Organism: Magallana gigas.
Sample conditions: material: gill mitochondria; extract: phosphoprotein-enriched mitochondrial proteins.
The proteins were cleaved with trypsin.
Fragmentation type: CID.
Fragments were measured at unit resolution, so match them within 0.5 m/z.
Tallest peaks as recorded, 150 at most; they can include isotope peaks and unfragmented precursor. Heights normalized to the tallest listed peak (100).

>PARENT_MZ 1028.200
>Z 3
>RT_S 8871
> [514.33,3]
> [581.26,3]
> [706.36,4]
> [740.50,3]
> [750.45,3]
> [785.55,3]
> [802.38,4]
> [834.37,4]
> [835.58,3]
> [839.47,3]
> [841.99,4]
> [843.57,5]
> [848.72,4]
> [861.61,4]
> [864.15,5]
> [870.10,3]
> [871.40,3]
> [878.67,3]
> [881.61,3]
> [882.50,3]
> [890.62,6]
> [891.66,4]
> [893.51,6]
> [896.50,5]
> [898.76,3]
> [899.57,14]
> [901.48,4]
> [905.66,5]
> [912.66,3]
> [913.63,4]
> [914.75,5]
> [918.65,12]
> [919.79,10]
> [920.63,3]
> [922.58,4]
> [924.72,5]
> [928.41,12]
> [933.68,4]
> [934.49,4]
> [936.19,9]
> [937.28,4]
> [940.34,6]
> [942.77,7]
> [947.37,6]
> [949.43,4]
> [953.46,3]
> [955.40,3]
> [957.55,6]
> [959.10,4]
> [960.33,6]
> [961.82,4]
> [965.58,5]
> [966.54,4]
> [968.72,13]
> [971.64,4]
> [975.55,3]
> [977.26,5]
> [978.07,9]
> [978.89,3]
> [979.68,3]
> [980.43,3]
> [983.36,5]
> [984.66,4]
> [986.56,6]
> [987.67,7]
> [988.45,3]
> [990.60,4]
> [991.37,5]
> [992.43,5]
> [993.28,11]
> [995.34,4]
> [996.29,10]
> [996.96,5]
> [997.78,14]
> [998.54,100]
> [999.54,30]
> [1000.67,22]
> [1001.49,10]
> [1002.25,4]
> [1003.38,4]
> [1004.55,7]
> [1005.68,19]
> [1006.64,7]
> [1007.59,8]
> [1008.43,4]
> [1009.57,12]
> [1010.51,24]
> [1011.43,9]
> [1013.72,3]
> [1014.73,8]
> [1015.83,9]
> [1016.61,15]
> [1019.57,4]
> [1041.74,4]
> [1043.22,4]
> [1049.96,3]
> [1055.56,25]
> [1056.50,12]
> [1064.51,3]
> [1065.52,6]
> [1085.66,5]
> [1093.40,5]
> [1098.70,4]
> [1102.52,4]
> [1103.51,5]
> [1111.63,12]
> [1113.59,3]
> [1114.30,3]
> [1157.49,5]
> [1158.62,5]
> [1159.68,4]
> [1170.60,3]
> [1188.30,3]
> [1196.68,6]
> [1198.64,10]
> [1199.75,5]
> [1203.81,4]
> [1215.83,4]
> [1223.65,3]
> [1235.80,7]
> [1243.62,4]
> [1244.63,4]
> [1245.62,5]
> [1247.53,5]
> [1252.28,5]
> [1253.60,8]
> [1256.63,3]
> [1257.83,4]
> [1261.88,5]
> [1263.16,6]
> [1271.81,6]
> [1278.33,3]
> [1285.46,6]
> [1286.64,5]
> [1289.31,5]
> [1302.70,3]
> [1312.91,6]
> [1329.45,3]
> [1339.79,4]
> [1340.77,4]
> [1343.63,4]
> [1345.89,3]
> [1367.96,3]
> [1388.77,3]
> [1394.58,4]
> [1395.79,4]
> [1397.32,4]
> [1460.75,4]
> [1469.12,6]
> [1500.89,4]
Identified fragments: y9 = 901.48 | y10 = 998.54 | y11 = 1111.63 | y15 = 1500.89 | y18^2 = 918.65 | b12 = 1394.58 | b16^2 = 899.57 | y20-18^2 = 1016.61 | y12 or b22^2 = 1198.64 | y10+i = 999.54
Rank 1: [Carbamidomethyl]-ELEAVAPEHTIFTSNTSSIPITDIAVAAK
Estimated probability: 0.35
Also possible: none close
Observed mass: 3081.578 Da